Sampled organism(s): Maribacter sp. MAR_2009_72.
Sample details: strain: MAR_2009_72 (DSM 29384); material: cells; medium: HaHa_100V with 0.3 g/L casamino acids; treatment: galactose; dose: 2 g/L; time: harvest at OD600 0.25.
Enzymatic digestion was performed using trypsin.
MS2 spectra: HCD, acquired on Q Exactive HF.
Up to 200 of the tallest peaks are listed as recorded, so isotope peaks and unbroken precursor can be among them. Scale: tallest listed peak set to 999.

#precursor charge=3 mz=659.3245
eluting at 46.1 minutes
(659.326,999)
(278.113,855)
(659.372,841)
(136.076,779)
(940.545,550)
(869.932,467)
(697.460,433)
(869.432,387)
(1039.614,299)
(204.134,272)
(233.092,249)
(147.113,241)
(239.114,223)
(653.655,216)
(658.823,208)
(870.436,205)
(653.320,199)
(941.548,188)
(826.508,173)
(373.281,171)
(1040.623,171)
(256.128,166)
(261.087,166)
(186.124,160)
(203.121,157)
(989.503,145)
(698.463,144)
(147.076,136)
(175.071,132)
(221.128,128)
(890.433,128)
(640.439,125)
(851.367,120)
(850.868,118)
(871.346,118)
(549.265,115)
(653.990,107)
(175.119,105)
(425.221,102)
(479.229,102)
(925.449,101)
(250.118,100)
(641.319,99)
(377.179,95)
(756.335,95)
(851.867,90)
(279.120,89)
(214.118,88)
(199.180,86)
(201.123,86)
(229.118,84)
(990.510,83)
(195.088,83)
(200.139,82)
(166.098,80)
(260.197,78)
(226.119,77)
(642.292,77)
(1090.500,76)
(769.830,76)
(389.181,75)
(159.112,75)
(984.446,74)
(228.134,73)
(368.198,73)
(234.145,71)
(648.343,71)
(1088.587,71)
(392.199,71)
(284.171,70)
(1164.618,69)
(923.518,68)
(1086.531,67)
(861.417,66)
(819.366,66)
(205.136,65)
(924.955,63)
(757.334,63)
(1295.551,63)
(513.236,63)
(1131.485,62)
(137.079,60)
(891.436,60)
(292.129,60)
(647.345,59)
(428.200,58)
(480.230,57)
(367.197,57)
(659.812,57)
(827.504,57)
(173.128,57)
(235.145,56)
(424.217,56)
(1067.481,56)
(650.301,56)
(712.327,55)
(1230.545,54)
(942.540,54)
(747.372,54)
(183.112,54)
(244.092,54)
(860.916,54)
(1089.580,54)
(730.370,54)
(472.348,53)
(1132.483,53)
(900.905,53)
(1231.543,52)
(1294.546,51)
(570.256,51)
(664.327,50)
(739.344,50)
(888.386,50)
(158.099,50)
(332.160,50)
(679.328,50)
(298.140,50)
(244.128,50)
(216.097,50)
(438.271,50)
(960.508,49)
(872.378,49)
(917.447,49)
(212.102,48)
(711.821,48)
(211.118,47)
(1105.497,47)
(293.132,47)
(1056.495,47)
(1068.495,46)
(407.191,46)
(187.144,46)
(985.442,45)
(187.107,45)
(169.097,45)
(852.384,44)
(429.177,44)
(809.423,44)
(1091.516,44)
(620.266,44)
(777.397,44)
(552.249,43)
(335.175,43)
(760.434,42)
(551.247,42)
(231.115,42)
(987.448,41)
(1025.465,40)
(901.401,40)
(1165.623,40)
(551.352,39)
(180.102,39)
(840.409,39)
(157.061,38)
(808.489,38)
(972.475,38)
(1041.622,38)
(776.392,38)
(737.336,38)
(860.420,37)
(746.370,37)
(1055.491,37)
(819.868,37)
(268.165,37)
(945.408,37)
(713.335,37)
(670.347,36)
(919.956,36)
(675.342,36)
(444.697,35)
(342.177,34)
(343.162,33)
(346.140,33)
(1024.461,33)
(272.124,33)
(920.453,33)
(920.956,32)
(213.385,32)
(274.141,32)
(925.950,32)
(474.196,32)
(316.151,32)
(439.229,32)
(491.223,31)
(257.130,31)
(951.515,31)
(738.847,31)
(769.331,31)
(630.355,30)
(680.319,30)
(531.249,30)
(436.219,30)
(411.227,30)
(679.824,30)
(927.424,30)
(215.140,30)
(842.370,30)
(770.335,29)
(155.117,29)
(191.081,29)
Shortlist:
#1 VGPNASSM(+15.99)QVVNQVWESK, fairly high
Modified residues: oxidation on M8
Error: +2.4 ppm
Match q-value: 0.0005
Observed mass: 1974.952 Da
Stretches of unproven order: V1-N4, S6-Q9, W15-E16
Peak identities: parent+++ at 659.326; y1+ at 147.113; parent-H2O+++ 13C at 653.655; parent-H2O+++ at 653.320; y8+ at 989.503; y7+ at 890.433; b9-NH3+ at 871.346; y4+ at 549.265; parent-H2O+++ 13C2 at 653.990; y8+ 13C at 990.510; b4+ at 368.198; y2+ at 234.145; y5+ at 648.343; y9+ at 1088.587; b11+ at 1086.531; y7+ 13C at 891.436; b9+ at 888.386; b10+ at 987.448; y8-NH3+ at 972.475; y6+ at 776.392; b5+ at 439.229; y4-H2O+ at 531.249
Looks chimeric with: SSVYDKYM(+15.99)LDNYSGMGK/3 at m/z 658.62, with b2+ at 175.071; y2+ at 204.134; b3+ at 274.141; y3+ at 335.175; y4+ at 392.199; y5+ at 479.229; y6+ at 642.292; y7+ at 756.335; y9+ at 984.446; y10+ at 1131.485; y11+ at 1294.546